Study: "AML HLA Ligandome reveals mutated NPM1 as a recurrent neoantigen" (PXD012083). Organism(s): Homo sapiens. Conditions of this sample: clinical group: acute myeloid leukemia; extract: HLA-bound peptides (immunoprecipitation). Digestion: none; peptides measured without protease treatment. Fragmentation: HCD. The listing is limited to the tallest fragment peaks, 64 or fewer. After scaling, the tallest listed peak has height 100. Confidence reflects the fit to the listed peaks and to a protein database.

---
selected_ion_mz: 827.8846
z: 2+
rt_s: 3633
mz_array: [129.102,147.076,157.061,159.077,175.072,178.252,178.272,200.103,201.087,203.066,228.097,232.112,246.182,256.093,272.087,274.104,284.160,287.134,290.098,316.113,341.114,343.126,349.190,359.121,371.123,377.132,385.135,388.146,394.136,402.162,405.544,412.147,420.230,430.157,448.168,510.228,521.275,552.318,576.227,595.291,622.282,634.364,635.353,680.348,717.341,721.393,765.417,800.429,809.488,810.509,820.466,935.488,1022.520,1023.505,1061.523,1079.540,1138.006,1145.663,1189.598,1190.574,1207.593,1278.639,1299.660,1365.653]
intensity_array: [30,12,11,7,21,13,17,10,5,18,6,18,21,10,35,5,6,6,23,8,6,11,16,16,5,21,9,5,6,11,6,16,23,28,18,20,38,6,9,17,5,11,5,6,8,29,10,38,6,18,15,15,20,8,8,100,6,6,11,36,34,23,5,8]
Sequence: SSDSAQGSDVSLTACKV (99%)
PTMs: none | Error: +1.9 ppm | Intensity explained: 69% | Protein: HLA class I histocompatibility antigen, A alpha chain (HLA-A, P04439) | Taxon: Homo sapiens | Measured neutral mass: 1653.755 Da
Interpreted peaks: y11 1079.54; y5 521.28; y12-NH3 1190.57; b3-H2O 272.09; y12 1207.59; y7 721.39; b5-H2O 430.16; b3 290.10; y13 1278.64; y4 420.23; y2 246.18; b4 377.13; b2 175.07; y10 1022.52; int SD 203.07; int CK 232.11; b5 448.17; y3 349.19; b4-H2O 359.12; y9 935.49; y8 820.47; a2 147.08; int DSAQ 402.16; b2-H2O 157.06; y12-H2O 1189.60; y6 634.36; int DSA-H2O 256.09; int AQ 200.10; b6 576.23; y11-H2O 1061.52; int SA 159.08; int SAQ 287.13; int QGSD 388.15; int DSA 274.10